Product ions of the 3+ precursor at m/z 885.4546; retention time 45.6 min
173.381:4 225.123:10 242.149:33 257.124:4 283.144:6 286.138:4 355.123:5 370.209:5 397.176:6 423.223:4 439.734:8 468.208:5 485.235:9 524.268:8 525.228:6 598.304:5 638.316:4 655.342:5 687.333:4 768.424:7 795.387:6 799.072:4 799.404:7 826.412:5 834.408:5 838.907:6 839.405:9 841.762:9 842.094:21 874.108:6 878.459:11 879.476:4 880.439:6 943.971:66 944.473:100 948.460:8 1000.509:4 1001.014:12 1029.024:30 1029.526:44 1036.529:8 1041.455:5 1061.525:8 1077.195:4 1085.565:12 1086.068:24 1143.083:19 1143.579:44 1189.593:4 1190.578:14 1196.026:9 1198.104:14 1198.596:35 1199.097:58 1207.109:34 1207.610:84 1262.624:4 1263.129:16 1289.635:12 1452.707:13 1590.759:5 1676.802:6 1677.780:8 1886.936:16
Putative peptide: IQQDLGIPISHYVELNFYTFEK
Confidence in the match: very strong, 99%
Next best: none close
Formula: C125H184N28O36 | Calculated mass: 2653.3428 Da | Cleavages seen: 17 of 21 | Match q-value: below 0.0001 | From protein: Putative transcriptional regulator YvhJ (yvhJ, A0A0D8FXJ1) | Location: 169-190 | Protein's organism: Ferrimicrobium acidiphilum | Neutral mass: 2653.342 Da | Order not fixed by the main ion series: I1-Q2, P8-I9, F20-K22
Fragment annotation:
173.381 4 ?
225.123 10 b2-NH3
242.149 33 b2
257.124 4 int. QQ
283.144 6 ?
286.138 4 int. DLG
355.123 5 ?
370.209 5 b3
397.176 6 ?
423.223 4 y3
439.734 8 ?
468.208 5 b4-NH3
485.235 9 b4
524.268 8 y4
525.228 6 ?
598.304 5 int. PISHY
638.316 4 b6-NH3
655.342 5 b6
687.333 4 y5
768.424 7 b7
795.387 6 y12^2+
799.072 4 ?
799.404 7 ?
826.412 5 ?
834.408 5 y6
838.907 6 y13^2+
839.405 9 y13^2+ isotope
841.762 9 ?
842.094 21 ?
874.108 6 ?
878.459 11 ?
879.476 4 ?
880.439 6 ?
943.971 66 y15^2+
944.473 100 y15^2+ isotope
948.460 8 y7
1000.509 4 y16^2+
1001.014 12 ?
1029.024 30 y17^2+
1029.526 44 y17^2+ isotope
1036.529 8 ?
1041.455 5 ?
1061.525 8 y8
1077.195 4 ?
1085.565 12 y18^2+
1086.068 24 y18^2+ isotope
1143.083 19 y19^2+
1143.579 44 y19^2+ isotope
1189.593 4 ?
1190.578 14 y9
1196.026 9 ?
1198.104 14 y20-H2O^2+
1198.596 35 y20-NH3^2+
1199.097 58 y20-NH3^2+ isotope
1207.109 34 y20^2+
1207.610 84 y20^2+ isotope
1262.624 4 y21-NH3^2+
1263.129 16 ?
1289.635 12 y10
1452.707 13 y11
1590.759 5 ?
1676.802 6 y13
1677.780 8 ?
1886.936 16 y15

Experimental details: The sample comes from Ferrimicrobium acidiphilum DSM 19497. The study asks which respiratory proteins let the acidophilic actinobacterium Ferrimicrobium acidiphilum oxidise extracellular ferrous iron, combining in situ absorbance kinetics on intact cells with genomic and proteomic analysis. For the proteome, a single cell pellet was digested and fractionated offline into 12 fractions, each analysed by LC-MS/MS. Sample conditions: strain: DSM 19497; material: cells. Enzymatic digestion was performed using trypsin. Acquisition: HCD on Orbitrap Fusion.